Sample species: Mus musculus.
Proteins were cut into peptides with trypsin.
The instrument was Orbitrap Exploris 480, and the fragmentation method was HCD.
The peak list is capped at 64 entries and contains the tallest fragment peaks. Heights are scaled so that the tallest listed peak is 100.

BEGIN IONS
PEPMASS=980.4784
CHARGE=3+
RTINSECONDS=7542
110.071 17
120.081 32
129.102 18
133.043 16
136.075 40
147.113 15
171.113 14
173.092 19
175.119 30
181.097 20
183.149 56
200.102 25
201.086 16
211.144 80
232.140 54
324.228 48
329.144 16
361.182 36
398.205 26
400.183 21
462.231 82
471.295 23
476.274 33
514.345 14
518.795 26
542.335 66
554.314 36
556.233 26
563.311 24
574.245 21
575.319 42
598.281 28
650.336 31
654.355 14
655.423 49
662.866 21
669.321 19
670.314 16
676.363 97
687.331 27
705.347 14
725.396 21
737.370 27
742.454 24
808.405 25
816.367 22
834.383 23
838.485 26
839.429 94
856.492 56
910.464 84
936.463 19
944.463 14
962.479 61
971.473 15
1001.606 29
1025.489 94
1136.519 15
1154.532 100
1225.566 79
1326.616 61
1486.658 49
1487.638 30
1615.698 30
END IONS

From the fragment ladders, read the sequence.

With m/z 980.4784 and charge 3+, the precursor has a neutral mass of 2938.413 Da.

y ions read from the C-terminal end; the starting point is water plus a proton (19.018):
y1 175.119: +156.101 = R
y2 232.140: +57.021 = G
y3 361.182: +129.042 = E
y4 462.231: +101.049 = T
y5 575.319: +113.088 = L/I
y6 676.363: +101.044 = T
y7 839.429: +163.066 = Y
y8 910.464: +71.035 = A
y9 1025.489: +115.025 = D
y10 1154.532: +129.043 = E
y11 1225.566: +71.034 = A
y12 1326.616: +101.050 = T
y13 1486.658: +160.042 = C(+57.02)
y14 1615.698: +129.040 = E
Beyond the last y ion, up to the whole peptide (MH+): 1323.72 = residues left unassigned

b ladder, read from the N-terminal end, beginning with a proton (1.007):
b2 211.144: +210.137 = possibly L/I + P
b3 324.228: +113.084 = L/I
b4 471.295: +147.067 = F
b5 542.335: +71.040 = A
b6 655.423: +113.088 = L/I
b7 742.454: +87.031 = S
b8 856.492: +114.038 = N

The complement of y 1615.698 lies 468.24 from b 856.492: residues left unassigned

Sequence with mass gaps: <gap 210.137>LFALSN<gap 468.24>EC(cam)TAEDAYTLTEGR. L stands for leucine or isoleucine, which have the same mass.

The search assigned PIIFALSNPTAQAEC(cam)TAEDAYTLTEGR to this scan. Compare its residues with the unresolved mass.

PI weighs 210.137, for the gap of 210.137.
PTAQA weighs 468.233, for the gap of 468.24.
Total: 2938.402 Da calculated, 2938.413 Da from the precursor.

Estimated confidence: secure
Labelled peaks: 120.081 -> F immonium, 133.043 -> C(cam) immonium, 136.075 -> Y immonium, 173.092 -> int TA, 175.119 -> y1, 181.097 -> y3++, 183.149 -> a2, 200.102 -> int AQ, 201.086 -> int AE, 211.144 -> b2, 232.140 -> y2, 324.228 -> b3, 329.144 -> int QAE, 361.182 -> y3, 398.205 -> int PTAQ, 400.183 -> int SNPT, 462.231 -> y4, 471.295 -> b4, 542.335 -> b5, 575.319 -> y5, 598.281 -> int PTAQAE, 655.423 -> b6, 676.363 -> y6, 742.454 -> b7, 838.485 -> b8-H2O, 839.429 -> y7, 856.492 -> b8, 910.464 -> y8, 1025.489 -> y9, 1136.519 -> y10-H2O, 1154.532 -> y10, 1225.566 -> y11, 1326.616 -> y12, 1486.658 -> y13, 1615.698 -> y14